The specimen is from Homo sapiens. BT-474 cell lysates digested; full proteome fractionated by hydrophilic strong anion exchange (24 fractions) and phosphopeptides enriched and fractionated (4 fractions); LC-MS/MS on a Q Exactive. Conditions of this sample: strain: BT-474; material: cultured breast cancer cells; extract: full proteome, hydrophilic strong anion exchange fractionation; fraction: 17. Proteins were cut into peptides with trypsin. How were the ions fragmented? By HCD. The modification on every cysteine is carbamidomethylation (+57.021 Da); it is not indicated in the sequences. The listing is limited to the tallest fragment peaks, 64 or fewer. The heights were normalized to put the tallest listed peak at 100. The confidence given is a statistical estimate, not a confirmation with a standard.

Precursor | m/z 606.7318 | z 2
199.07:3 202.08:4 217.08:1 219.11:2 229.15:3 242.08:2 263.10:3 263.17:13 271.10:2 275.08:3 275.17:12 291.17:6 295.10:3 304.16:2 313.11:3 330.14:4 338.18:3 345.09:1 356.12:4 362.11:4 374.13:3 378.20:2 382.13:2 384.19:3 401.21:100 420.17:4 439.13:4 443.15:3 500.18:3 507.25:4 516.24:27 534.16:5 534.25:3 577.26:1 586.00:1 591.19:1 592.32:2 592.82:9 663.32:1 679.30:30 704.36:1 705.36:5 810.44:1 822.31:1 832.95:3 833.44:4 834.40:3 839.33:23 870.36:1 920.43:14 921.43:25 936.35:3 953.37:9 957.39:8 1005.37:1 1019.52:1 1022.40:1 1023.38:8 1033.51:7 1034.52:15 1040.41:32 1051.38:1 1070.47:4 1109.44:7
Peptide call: [+43.0058]-ESNCYDPER, 0.99
Elemental formula: C47H69N15O21S | Calculated mass: 1211.4513 Da | Mass error: -1.9 ppm | Share of listed intensity explained: 57% | Backbone bonds with an ion: 7 of 8 | Taxon: Homo sapiens | Order taken from the database: E8-R9
Fragment annotation: 401.21 y3, 1040.41 y8, 679.30 y5, 516.24 y4, 839.33 y6, 953.37 y7, 1023.38 y8-NH3, 534.16 b4, 202.08 internal SN, 356.12 b3-H2O, 420.17 y6++, 362.11 internal SNC, 936.35 y7-NH3, 275.08 internal NC, 384.19 y3-NH3, 374.13 b3, 242.08 b2-H2O, 304.16 y2, 1022.40 y8-H2O, 822.31 y6-NH3